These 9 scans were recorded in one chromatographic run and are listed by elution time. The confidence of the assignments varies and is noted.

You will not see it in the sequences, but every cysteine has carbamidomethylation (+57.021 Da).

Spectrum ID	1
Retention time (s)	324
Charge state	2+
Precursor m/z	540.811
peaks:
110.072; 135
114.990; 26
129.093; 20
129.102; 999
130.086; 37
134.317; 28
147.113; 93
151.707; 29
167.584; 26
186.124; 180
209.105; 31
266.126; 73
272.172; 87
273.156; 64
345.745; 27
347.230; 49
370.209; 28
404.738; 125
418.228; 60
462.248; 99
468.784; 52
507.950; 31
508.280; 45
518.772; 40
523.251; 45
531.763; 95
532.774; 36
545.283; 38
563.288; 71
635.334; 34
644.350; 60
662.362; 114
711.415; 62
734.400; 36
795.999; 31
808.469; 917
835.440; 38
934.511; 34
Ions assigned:
H immonium: 110.07
y1-H2O: 129.10
y1-NH3: 130.09
y1: 147.11
b2: 186.12
internal AH: 209.11
b3: 273.16
b4: 370.21
y7++: 404.74
internal PAHLKD: 662.36
y6: 711.42
y7: 808.47
b9: 934.51
Sequences that fit:
1) GKSPAHLKDK (confidence 0.90)
Chemical formula: C47H81N15O14; Cleavages seen: 4 of 9; From protein: Rho guanine nucleotide exchange factor 18 (ARHGEF18, Q6ZSZ5); Species: Homo sapiens; Residues the ladder does not order: G1-K2, A5-D9

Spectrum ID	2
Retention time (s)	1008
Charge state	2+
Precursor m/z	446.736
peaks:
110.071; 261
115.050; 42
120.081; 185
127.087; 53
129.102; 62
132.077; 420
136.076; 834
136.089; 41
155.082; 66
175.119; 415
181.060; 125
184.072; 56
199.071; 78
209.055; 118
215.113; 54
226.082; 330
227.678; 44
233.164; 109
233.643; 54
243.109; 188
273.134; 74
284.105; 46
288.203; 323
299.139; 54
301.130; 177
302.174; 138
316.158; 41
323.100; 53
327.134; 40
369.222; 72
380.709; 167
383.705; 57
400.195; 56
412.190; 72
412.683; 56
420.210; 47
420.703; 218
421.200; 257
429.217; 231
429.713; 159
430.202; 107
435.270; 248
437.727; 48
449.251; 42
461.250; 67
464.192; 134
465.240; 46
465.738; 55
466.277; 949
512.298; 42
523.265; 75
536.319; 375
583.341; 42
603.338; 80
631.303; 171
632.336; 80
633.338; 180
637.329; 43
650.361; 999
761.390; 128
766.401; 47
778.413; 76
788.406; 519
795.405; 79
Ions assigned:
F immonium: 120.08
y1: 175.12
a2: 215.11
b2-NH3: 226.08
b2: 243.11
y2: 288.20
y6-H2O++: 380.71
y3: 435.27
p-H2O++: 437.73
y4: 536.32
y5-NH3: 633.34
y5: 650.36
y6-NH3: 761.39
y6: 778.41
Sequences that fit:
1) NQNTFLR (confidence 0.99)
Chemical formula: C38H61N13O12; Cleavages seen: 6 of 6; From protein: Eosinophil cationic protein (RNASE3, P12724); Species: Homo sapiens; Residues the ladder does not order: none

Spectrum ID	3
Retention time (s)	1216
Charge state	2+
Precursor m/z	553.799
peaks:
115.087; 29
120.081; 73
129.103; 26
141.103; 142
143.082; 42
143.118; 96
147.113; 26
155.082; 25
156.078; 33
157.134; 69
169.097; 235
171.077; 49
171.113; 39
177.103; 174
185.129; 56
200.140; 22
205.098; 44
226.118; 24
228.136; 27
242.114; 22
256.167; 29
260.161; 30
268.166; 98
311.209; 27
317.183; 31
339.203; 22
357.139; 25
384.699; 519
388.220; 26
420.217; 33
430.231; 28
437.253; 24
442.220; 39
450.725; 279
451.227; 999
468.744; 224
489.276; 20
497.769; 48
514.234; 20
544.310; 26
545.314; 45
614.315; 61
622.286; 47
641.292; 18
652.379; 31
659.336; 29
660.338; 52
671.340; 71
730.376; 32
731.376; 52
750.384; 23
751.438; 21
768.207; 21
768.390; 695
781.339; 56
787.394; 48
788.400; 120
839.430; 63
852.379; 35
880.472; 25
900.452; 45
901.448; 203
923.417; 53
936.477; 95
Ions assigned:
y1-H2O: 129.10
a2: 143.12
y1: 147.11
b2: 171.11
internal APG: 226.12
internal GPS: 242.11
b3: 268.17
a4: 311.21
b4: 339.20
y8++: 384.70
y9++: 420.22
y4: 430.23
y10++: 468.74
y6: 614.32
y7: 671.34
y8-H2O: 750.38
y8: 768.39
y9: 839.43
y10: 936.48
Sequences that fit:
1) GLPAPGPSPADK (confidence 0.99)
Chemical formula: C49H79N13O16; Cleavages seen: 7 of 11; From protein: Actin nucleation-promoting factor WAS (WAS, P42768); Species: Homo sapiens; Residues the ladder does not order: G1-L2, P7-S8, P9-D11

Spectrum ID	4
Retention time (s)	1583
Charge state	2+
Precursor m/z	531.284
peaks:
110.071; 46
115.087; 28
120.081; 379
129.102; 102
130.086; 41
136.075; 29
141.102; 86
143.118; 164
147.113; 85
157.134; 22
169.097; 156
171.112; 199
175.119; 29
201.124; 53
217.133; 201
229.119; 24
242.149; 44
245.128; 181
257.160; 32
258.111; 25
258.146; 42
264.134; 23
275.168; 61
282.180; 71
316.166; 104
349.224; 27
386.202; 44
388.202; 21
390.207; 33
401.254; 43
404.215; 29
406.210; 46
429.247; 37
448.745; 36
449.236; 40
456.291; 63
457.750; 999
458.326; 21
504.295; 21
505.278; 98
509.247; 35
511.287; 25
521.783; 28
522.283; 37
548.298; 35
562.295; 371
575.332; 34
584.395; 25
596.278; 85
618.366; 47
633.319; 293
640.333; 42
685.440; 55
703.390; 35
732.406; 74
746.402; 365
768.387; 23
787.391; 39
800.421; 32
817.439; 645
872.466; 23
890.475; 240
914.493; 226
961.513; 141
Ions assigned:
F immonium: 120.08
y1-H2O: 129.10
y1-NH3: 130.09
internal PA-CO: 141.10
y1: 147.11
internal PA: 169.10
a2: 217.13
b2: 245.13
y2-H2O: 257.16
y2-NH3: 258.15
y2: 275.17
internal PAL: 282.18
b3: 316.17
y3-H2O: 386.20
a4: 401.25
y3: 404.22
b4: 429.25
y8-H2O++: 448.75
y8-NH3++: 449.24
y8++: 457.75
internal PALTQ: 511.29
p-H2O++: 522.28
y5: 633.32
internal PALTQE: 640.33
y6: 746.40
b7: 787.39
y7-NH3: 800.42
y7: 817.44
y8: 914.49
Sequences that fit:
1) FPALTQEQK (confidence 0.99)
Chemical formula: C48H76N12O15; Cleavages seen: 7 of 8; From protein: Fructose-bisphosphate aldolase B (ALDOB, P05062); Species: Homo sapiens; Residues the ladder does not order: T5-Q6
Another precursor seems to contribute: VAASNIVQMK/2 at m/z 530.79, with b2 171.11, b3 242.15, y3 406.21, y4 505.28, y5 618.37, y6 732.41, y8 890.48, y9 961.51

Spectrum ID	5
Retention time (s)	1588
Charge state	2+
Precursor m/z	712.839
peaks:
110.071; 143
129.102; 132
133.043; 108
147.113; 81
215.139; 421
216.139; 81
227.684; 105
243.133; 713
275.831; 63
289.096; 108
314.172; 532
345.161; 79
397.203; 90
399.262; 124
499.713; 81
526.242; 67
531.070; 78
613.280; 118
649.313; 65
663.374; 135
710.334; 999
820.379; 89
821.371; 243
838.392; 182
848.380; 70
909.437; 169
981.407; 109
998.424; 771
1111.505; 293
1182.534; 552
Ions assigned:
y1-H2O: 129.10
C(cam) immonium: 133.04
y1: 147.11
a2: 215.14
b2: 243.13
internal CQ: 289.10
b3: 314.17
internal ALC: 345.16
y3: 397.20
y8++: 499.71
y4: 526.24
y5: 613.28
y6: 710.33
y7-H2O: 820.38
y7-NH3: 821.37
y7: 838.39
y8-NH3: 981.41
y8: 998.42
y9: 1111.51
y10: 1182.53
Sequences that fit:
1) LEALCQPSEYSK (confidence 0.99)
Chemical formula: C61H97N15O22S; Cleavages seen: 9 of 11; From protein: Nitric oxide synthase, inducible (NOS2, P35228); Species: Homo sapiens; Residues the ladder does not order: L1-E2, Y10-S11

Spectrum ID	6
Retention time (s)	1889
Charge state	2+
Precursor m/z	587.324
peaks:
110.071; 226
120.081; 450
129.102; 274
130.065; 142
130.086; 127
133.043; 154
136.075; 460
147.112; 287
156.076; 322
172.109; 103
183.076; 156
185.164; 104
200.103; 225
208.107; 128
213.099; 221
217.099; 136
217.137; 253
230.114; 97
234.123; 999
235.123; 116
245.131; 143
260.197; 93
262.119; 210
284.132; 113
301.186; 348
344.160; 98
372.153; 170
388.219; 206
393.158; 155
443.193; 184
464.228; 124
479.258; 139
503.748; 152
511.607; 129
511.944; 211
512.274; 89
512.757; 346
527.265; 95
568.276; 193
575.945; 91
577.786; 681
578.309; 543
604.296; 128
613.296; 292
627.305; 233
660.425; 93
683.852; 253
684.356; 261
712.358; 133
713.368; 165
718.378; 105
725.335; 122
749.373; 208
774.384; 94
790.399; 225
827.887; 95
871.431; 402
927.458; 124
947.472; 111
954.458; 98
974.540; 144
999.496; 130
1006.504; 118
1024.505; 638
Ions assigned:
y1-H2O: 129.10
y1-NH3: 130.09
y1: 147.11
a2: 172.11
b2-NH3: 183.08
b2: 200.10
y2: 260.20
y6: 660.43
y9: 974.54
Sequences that fit:
1) QAGQETLSVLK (confidence 0.90)
Chemical formula: C50H88N14O18; Cleavages seen: 4 of 10; From protein: Methyltransferase HEMK2 (HEMK2, Q9Y5N5); Species: Homo sapiens; Residues the ladder does not order: Q1-A2, G3-E5, T6-V9

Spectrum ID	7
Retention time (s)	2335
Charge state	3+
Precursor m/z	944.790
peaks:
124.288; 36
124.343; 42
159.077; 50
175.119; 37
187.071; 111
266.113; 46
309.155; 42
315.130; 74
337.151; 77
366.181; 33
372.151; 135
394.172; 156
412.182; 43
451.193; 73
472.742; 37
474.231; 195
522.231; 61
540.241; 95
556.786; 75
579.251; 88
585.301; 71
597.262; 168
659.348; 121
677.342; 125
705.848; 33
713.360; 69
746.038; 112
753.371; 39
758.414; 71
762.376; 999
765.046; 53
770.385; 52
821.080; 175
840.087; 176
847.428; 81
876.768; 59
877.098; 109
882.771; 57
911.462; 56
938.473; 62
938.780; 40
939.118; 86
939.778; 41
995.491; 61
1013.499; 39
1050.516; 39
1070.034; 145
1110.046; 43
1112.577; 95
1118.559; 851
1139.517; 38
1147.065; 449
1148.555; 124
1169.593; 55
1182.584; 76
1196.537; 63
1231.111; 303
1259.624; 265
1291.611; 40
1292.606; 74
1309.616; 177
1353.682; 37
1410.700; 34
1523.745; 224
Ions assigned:
y1: 175.12
internal LDH: 366.18
b11-NH3++: 597.26
y13++: 705.85
b14-H2O++: 753.37
b14++: 762.38
p-H2O+++: 938.78
p-NH3+++: 939.12
y18-NH3++: 1013.50
b12-H2O: 1291.61
y12-NH3: 1292.61
b12: 1309.62
y13: 1410.70
b14: 1523.75
Sequences that fit:
1) M[Oxidation]SAGQALDHPWVITMAAGSSM[Oxidation]KNLQR (confidence 0.35)
2) M[Oxidation]SAGQALDHPWVITM[Oxidation]AAGSSMKNLQR (confidence 0.25)

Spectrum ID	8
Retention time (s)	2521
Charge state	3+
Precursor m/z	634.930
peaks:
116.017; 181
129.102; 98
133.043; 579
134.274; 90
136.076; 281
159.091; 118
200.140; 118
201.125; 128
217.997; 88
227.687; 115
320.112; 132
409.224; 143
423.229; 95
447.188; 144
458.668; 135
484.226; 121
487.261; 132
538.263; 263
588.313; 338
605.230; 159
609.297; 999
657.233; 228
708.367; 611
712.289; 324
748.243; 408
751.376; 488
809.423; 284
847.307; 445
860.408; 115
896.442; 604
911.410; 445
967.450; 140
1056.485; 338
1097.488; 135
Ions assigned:
a1: 133.04
internal TV: 201.13
y3: 409.22
y4: 538.26
y5: 609.30
y6: 708.37
b7: 748.24
y7: 809.42
b8: 847.31
y8: 896.44
y9: 1056.49
Sequences that fit:
1) CPGGDTCVCSTVAEFSR (confidence 0.99)
Chemical formula: C75H119N23O29S3; Cleavages seen: 8 of 16; From protein: Mucin-2 (MUC2, Q02817); Species: Homo sapiens; Residues the ladder does not order: C1-C7, F15-R17

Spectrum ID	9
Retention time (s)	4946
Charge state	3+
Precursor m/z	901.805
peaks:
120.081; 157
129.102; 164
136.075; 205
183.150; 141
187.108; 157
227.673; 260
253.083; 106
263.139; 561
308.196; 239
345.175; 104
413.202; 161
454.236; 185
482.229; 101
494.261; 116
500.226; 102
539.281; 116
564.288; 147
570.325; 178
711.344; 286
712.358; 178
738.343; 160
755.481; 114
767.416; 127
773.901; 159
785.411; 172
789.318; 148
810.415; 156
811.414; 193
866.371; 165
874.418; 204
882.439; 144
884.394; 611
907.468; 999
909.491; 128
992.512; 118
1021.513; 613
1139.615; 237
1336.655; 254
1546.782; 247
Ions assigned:
F immonium: 120.08
y1-H2O: 129.10
b2: 187.11
b4: 345.18
internal PISD: 413.20
y9++: 454.24
y6: 564.29
y7: 711.34
b9-H2O: 767.42
y15++: 773.90
b9: 785.41
y8: 810.42
y9: 907.47
y10: 1021.51
b13-H2O: 1139.62
y13: 1336.66
y15: 1546.78
Sequences that fit:
1) SVASVGGNIITASPISDLNPVFMASGAK (confidence 0.90)
Chemical formula: C118H195N31O39S; Cleavages seen: 10 of 27; From protein: Xanthine dehydrogenase/oxidase (XDH, P47989); Species: Homo sapiens; Residues the ladder does not order: S1-V2, A3-S4, V5-I9, I10-S13, P14-I15, S16-L18, M23-K28

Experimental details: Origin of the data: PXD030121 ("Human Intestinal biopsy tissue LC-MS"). The analysed material came from Homo sapiens. Recorded for this sample: material: colon biopsy tissue; clinical group: severe ulcerative colitis; treatment: none (no infliximab history). Digested with trypsin. Mass spectrometer Orbitrap Exploris 480, fragmentation HCD.